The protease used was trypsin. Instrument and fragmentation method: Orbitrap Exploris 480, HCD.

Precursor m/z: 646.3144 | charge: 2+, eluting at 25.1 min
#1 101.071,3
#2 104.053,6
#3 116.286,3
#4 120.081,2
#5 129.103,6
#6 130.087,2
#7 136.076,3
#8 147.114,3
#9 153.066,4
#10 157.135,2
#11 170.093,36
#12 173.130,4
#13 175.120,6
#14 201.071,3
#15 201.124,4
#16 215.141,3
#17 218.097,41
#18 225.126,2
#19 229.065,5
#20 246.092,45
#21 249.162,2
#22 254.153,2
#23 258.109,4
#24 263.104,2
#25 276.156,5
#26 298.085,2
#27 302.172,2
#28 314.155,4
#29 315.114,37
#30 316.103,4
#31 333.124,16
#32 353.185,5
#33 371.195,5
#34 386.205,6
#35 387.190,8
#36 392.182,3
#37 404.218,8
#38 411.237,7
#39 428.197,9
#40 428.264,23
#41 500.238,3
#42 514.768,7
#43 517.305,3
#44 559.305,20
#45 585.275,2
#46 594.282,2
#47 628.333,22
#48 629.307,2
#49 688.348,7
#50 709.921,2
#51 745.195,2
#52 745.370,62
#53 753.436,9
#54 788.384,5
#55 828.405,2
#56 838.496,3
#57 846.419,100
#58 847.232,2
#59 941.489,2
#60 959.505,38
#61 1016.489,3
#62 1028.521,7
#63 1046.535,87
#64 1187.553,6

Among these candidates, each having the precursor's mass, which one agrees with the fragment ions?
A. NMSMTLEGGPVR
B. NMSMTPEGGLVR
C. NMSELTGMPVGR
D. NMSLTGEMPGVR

D

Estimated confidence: very high
Fragment assignments: {"846.419": "y8+", "1046.535": "y10+", "745.370": "y7+", "246.092": "b2+", "218.097": "a2+", "959.505": "y9+", "315.114": "b3-H2O+", "428.264": "y4+", "559.305": "y5+", "333.124": "b3+", "428.197": "b4-H2O+", "514.768": "y10-H2O++", "411.237": "y4-NH3+", "688.348": "y6+", "1028.521": "y10-H2O+", "104.053": "imm. M", "175.120": "y1+", "229.065": "b2-NH3+", "173.130": "internal SL-CO", "201.124": "internal SL", "215.141": "internal LT", "302.172": "internal SLT", "941.489": "y9-H2O+", "254.153": "internal PGV", "828.405": "y8-H2O+"}